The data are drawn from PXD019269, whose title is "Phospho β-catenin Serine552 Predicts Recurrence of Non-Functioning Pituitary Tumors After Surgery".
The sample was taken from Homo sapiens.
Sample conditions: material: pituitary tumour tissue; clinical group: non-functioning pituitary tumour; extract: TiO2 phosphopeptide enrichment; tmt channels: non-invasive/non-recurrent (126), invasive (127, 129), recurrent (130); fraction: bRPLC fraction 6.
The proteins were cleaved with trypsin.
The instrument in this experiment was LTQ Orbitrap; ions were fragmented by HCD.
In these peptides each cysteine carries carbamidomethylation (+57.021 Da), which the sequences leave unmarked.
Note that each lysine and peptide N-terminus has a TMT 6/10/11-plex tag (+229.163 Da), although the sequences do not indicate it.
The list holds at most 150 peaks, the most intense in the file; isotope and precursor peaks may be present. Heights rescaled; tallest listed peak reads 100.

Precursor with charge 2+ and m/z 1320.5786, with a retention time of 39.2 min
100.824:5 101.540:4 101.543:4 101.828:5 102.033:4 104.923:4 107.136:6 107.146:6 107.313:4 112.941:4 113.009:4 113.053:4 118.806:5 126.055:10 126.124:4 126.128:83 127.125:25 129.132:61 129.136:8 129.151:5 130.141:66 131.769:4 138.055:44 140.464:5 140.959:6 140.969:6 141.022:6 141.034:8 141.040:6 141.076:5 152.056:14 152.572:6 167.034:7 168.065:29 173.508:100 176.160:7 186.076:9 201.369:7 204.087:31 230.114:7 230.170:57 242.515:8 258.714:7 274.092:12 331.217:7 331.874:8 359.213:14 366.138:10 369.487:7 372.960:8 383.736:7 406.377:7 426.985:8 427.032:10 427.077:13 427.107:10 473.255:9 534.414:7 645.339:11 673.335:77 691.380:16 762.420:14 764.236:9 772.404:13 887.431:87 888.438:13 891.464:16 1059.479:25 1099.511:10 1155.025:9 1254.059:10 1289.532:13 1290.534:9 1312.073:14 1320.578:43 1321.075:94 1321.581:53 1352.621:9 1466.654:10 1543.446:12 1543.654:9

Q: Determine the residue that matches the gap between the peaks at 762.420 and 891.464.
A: The step is 129.044; glutamate (E) has residue mass 129.043 and matches it.

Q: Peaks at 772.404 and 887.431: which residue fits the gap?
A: Delta = 115.027; match: aspartate (D) (residue mass 115.027).

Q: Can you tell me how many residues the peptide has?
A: Residue count: 20.

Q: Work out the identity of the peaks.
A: 691.380: y4 | 762.420: y5 | 891.464: y6 | 1466.654: y11 | 359.213: b1 | 473.255: b2 | 673.335: b4 | 772.404: b5 | 887.431: b6 | 1059.479: b8 | 1289.532: b10 | 1254.059: b19 2+ | 331.217: a1 | 645.339: a4 | 1312.073: p-NH3 2+ | 1320.578: p 2+ | 230.170: intact tag | 126.124: reporter | 126.128: reporter | 127.125: reporter | 129.132: reporter | 129.136: reporter | 130.141: reporter | 888.438: b6 isotope | 1290.534: b10 isotope | 1321.075: p 2+ isotope | 1321.581: p 2+ 2nd isotope

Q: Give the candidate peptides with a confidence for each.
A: ENAEVDGDDDAEEMEAKAED - 99%